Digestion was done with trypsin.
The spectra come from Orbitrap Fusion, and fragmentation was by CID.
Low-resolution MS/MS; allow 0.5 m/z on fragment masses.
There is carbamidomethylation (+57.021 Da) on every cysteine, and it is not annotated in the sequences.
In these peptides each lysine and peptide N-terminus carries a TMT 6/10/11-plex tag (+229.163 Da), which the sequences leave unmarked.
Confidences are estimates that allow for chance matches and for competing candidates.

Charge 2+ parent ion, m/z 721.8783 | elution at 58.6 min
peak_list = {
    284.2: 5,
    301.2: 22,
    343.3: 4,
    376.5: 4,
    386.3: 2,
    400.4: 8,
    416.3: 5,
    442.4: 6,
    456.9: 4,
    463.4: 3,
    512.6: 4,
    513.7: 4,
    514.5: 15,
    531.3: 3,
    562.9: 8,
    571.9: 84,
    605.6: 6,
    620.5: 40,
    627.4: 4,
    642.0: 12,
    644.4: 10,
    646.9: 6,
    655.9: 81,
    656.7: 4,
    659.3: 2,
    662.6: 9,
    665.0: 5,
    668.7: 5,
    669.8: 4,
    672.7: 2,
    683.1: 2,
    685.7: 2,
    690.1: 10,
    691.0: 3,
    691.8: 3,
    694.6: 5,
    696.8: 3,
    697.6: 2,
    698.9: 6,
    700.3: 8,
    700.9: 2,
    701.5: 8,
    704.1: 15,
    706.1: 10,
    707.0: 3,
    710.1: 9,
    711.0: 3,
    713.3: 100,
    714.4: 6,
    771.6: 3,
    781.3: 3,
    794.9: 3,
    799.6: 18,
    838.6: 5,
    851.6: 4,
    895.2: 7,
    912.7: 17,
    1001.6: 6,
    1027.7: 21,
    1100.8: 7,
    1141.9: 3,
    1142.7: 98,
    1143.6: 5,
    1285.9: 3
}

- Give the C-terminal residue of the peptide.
  Asparagine, N.

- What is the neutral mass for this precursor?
  1441.742 Da, calculated as (m/z − 1.00728) × 2.

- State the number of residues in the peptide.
  The peptide is 11 residues long.

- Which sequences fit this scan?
  IVYGHLDDPAN
Match confidence: very strong
Also possible: nothing close

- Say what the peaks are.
  713.3 precursor-H2O^2; 1142.7 b_8; 571.9 b_8^2; 655.9 b_10^2; 620.5 b_9^2; 301.2 y_3; 1027.7 b_7; 799.6 b_5; 912.7 b_6; 514.5 b_7^2 or y_5-NH3; 644.4 y_6; 662.6 b_4; 1100.8 y_10; 605.6 b_3; 442.4 b_2; 1001.6 y_9; 284.2 y_3-NH3; 1143.6 b_8+i; 838.6 y_8; 416.3 y_4; 343.3 b_1; 627.4 y_6-NH3; 531.3 y_5; 771.6 a_5

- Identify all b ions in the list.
  b1, b2, b3, b4, b5, b6, b7, b8, b9 and b10.